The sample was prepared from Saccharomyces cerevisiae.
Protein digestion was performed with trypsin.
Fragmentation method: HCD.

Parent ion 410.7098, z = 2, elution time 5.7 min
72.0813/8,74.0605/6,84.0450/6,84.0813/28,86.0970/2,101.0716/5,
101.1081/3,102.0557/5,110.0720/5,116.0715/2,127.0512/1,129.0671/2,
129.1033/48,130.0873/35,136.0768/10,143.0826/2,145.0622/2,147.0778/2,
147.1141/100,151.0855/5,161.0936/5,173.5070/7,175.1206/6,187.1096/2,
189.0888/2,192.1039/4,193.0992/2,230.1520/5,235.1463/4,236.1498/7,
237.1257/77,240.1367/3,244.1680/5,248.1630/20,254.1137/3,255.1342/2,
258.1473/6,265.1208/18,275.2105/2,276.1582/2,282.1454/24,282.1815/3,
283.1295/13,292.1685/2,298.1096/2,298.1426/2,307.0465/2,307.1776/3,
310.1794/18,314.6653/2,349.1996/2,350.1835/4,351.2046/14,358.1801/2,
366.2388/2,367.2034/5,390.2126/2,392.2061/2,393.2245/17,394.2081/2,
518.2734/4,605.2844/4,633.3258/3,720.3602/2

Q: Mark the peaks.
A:
y1 +K 147.11
y2 +E 276.16
y5 +DDV 605.28
y1-H2O 129.10
y1-NH3 130.09
y2-H2O 258.15
y6-H2O^2 358.18
Imm-V 72.08
Imm-E-H2O 84.05
Imm-K-NH3 84.08
Imm-K 101.11
Imm-E 102.06

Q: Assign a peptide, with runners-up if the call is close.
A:
1. SKDDVEK | strong, 95%

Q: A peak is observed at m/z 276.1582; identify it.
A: The peak at m/z 276.1582 comes from y2, that is, the last 2 residues (EK), charge 1+.